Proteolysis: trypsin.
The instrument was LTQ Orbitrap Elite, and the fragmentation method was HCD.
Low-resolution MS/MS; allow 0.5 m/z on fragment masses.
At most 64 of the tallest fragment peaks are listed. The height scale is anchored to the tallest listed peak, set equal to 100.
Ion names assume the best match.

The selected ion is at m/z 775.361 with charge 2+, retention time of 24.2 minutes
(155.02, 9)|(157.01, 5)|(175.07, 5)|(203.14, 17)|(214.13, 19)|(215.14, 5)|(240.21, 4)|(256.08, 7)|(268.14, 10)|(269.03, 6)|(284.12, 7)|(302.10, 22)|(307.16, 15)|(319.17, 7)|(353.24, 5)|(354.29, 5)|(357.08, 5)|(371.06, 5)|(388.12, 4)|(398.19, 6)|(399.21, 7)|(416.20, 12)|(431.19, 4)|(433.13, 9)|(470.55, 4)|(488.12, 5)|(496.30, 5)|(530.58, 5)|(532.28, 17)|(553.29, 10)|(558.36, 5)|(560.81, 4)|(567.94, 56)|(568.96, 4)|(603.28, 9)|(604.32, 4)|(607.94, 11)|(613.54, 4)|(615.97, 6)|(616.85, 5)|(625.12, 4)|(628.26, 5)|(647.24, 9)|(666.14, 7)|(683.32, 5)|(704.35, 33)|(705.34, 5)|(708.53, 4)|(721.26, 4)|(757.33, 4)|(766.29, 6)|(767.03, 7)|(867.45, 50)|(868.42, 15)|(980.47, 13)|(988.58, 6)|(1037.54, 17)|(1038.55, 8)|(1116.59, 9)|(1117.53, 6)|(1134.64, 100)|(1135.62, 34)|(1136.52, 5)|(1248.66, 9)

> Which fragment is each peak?
ion	m/z
a2	175.07
b2	203.14
b3-18	284.12
b3	302.10
y3	319.17
a4	388.12
b4-18	398.19
b4-17	399.21
b4	416.20
y4	433.13
b5-17	496.30
y5	532.28
b6-17	553.29
y11^2+	567.94
y6	647.24
b7	683.32
y7	704.35
y7 iso1	705.34
y8	867.45
y8 iso1	868.42
y9	980.47
y10	1037.54
y10 iso1	1038.55
y11-18	1116.59
y11	1134.64
y11 iso1	1135.62
y12	1248.66

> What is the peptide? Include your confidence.
SDVNPGIYGDVNGDK - confident

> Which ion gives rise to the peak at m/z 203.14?
You are looking at b2 at m/z 203.14, which corresponds to the first 2 residues (SD), charge 1+.

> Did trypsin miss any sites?
No missed cleavages.

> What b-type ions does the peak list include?
b2, b3, b4 and b7.